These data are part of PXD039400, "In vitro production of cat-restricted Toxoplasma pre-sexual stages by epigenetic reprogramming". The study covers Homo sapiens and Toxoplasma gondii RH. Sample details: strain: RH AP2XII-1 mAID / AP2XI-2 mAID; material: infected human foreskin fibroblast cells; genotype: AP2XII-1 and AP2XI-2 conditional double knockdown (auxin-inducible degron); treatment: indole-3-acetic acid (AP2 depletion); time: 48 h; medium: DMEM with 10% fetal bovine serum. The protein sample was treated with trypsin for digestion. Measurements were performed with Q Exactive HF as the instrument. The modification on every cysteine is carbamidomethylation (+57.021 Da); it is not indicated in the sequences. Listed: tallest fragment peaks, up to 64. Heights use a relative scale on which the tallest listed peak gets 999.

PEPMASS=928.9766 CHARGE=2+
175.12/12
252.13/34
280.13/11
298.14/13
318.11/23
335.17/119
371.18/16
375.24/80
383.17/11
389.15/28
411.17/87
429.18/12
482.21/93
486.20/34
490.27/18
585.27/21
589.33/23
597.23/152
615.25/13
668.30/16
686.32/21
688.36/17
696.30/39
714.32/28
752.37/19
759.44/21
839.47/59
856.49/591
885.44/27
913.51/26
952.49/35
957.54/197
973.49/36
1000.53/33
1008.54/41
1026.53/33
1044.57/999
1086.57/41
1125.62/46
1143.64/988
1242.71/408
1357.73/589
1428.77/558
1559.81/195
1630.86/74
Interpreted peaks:
y1	175.12
y3	375.24
y4	490.27
y5	589.33
y7	759.44
y8	856.49
y9	957.54
y10	1044.57
y11	1143.64
y12	1242.71
y13	1357.73
y14	1428.77
y15	1559.81
y16	1630.86
b3	298.14
b4	429.18
b6	615.25
b7	714.32
y8-NH3	839.47
b3-H2O	280.13
b4-H2O	411.17
b5-H2O	482.21
b6-H2O	597.23
b7-H2O	696.30
a7	686.32
internal MAD	318.11
internal PAMA	371.18
internal PAMAD	486.20
internal PAMADV	585.27
Proposed peptides:
- EPAMADVVSTPGLVDSIR, probability 0.99
PTMs: none
Chemical formula: C79H133N21O28S
Precursor mass error: +2.0 ppm
Bond coverage: 14 of 17
Source protein: Eukaryotic translation initiation factor 3 subunit K (BN1205_072805, A0A125YTI3)
Residues: 131-148
Neutral mass: 1855.939 Da